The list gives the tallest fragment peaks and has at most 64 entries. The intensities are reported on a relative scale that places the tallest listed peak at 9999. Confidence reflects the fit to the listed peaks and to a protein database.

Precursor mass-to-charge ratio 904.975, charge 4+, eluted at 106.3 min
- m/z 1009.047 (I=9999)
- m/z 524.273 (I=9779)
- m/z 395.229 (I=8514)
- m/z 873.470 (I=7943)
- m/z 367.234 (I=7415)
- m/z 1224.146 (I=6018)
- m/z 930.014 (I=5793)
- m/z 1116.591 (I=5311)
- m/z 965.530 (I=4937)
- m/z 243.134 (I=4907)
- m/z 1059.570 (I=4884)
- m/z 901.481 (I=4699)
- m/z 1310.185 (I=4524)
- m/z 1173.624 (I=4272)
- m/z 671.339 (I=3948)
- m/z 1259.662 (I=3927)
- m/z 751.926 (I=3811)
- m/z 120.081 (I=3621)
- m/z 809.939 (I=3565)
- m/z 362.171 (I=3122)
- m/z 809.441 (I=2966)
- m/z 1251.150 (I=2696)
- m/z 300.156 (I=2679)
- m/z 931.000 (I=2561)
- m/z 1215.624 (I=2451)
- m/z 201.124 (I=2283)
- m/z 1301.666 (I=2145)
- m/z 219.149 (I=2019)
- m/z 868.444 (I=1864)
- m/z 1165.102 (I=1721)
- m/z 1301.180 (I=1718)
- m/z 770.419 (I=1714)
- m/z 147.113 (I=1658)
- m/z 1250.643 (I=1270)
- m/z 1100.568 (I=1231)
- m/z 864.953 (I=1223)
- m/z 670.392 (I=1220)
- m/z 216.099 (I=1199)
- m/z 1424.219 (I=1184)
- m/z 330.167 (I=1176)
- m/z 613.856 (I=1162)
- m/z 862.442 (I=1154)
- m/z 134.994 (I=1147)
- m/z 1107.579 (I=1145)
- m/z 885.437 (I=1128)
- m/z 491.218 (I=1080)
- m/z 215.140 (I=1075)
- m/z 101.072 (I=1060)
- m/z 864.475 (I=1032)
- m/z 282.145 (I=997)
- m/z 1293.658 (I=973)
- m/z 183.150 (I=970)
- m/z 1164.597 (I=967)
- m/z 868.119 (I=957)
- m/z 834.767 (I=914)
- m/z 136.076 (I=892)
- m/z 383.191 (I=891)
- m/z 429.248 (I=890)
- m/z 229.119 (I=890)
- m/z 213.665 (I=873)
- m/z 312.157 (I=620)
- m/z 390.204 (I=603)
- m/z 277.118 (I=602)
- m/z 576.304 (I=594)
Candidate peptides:
  [-17.0265]-QGLLEFVDITATNNTSAIQDYLQQLTGARTVPR - 99%
Mods: cyclisation to pyroglutamate on the N-terminus
Chemical formula: C158H254N44O53
Intensity explained: 85%
Cleavages seen: 21 of 32
Observed mass: 3615.871 Da
Residues the ladder does not order: Q1-L3, Q23-L25, T26-R33
Peaks accounted for: y8^2 at 429.248, y11^2 at 613.856, y12^2 at 670.392, y13^2 at 751.926, y14^2 at 809.441, y15^2 at 873.470, y16^2 at 930.014, y17^2 at 965.530, y18^2 at 1009.047, y19^2 at 1059.570, y20^2 at 1116.591, y21^2 at 1173.624, y22^2 at 1224.146, y23^2 at 1259.662, y24^2 at 1310.185, y26^2 at 1424.219, b3 at 282.145, b4 at 395.229, b5 at 524.273, b6 at 671.339, b7 at 770.419, b8 at 885.437, y15-H2O^2 at 864.475, y15-NH3^2 at 864.953, y20-H2O^2 at 1107.579, y21-H2O^2 at 1164.597, y21-NH3^2 at 1165.102, y22-NH3^2 at 1215.624, y23-H2O^2 at 1250.643, y23-NH3^2 at 1251.150, y24-H2O^2 at 1301.180, y24-NH3^2 at 1301.666, a4 at 367.234, internal TV at 201.124, internal IT at 215.140, internal TN at 216.099, internal DI at 229.119, internal LE at 243.134, internal EF at 277.118, internal DIT-H2O at 312.157, internal DIT at 330.167, internal FVD at 362.171, internal LEF at 390.204, internal EFVD at 491.218, immonium Q at 101.072, immonium F at 120.081, immonium Y at 136.076, y14^2+i at 809.939

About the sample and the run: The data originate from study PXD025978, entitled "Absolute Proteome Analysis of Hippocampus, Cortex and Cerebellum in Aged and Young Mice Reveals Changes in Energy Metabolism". Derived from Mus musculus. Experimental condition: strain: C57BL/10J; extract: SDS lysate, MED FASP LysC and trypsin digest. Digestion: trypsin. Mass spectrometer: Q Exactive HF. Fragmentation method: HCD.